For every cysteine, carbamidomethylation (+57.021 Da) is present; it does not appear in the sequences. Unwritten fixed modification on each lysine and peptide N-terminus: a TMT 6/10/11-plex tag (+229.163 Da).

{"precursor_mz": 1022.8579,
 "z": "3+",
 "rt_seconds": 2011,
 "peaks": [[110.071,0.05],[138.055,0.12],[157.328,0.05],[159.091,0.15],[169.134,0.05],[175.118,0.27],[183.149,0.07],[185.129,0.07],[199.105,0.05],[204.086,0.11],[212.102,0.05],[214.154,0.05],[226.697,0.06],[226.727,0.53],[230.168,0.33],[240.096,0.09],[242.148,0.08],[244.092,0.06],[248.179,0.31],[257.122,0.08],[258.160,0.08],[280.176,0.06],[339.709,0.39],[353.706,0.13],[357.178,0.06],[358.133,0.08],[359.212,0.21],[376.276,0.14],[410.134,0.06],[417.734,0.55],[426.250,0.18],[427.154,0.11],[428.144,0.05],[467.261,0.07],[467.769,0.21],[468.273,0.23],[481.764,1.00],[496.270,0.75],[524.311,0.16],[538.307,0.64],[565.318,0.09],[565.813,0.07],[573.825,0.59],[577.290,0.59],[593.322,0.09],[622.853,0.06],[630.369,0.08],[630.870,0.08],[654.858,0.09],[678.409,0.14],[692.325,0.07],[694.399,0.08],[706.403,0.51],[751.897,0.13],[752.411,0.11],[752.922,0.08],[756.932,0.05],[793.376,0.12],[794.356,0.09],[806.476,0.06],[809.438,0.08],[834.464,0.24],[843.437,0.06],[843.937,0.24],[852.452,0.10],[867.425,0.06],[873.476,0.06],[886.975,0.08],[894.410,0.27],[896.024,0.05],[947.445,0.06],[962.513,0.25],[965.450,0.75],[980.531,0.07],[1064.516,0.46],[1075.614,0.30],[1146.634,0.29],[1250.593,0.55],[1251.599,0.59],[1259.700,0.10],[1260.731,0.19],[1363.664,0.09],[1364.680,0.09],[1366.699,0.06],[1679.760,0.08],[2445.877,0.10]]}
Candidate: EHPIQQLALQDNSIWVATTDSSVER
Assignment confidence: secure, 99%
PTMs: only the fixed ones
Formula: C130[13C]4H213N36[15N]O45
Monoisotopic mass: 3065.5621 Da
Bonds covered: 20 of 24
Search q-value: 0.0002
Observed mass: 3065.552 Da
Stretches of unproven order: N12-S13, S21-E24
Matched peaks: imm(H) 110.07 | imm(W) 159.09 | y1 175.12 | internal-LA 185.13 | internal-IQ-CO 214.15 | intact tag 230.17 | internal-IQ 242.15 | internal-QD 244.09 | internal-QQ 257.12 | b4++ 353.71 | internal-LQD 357.18 | internal-QDN 358.13 | b1 359.21 | b5++ 417.73 | internal-PIQQ 467.26 | a2 468.27 | b6++ 481.76 | b2 496.27 | b7++ 538.31 | a3 565.32 | b8++ 573.83 | y5 577.29 | b3 593.32 | b9++ 630.37 | b9++ iso1 630.87 | a4 678.41 | y6 692.33 | b10++ 694.40 | b4 706.40 | b11++ 751.90 | b11++ iso1 752.41 | b11++ iso2 752.92 | y7 793.38 | a5 806.48 | b5 834.46 | b13-H2O++ 843.44 | b13-NH3++ 843.94 | b13++ 852.45 | y8 894.41 | y9-H2O 947.45 | b6 962.51 | y9 965.45 | y10 1064.52 | b7 1075.61 | b8 1146.63 | y11 1250.59 | y11 iso1 1251.60 | y12 1363.66 | y12 iso1 1364.68 | y15 1679.76

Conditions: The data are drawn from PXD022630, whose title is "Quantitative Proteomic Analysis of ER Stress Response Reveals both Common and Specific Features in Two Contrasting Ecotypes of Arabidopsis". This sample is of Arabidopsis thaliana origin. The digestion used trypsin. Acquired on Q Exactive with HCD.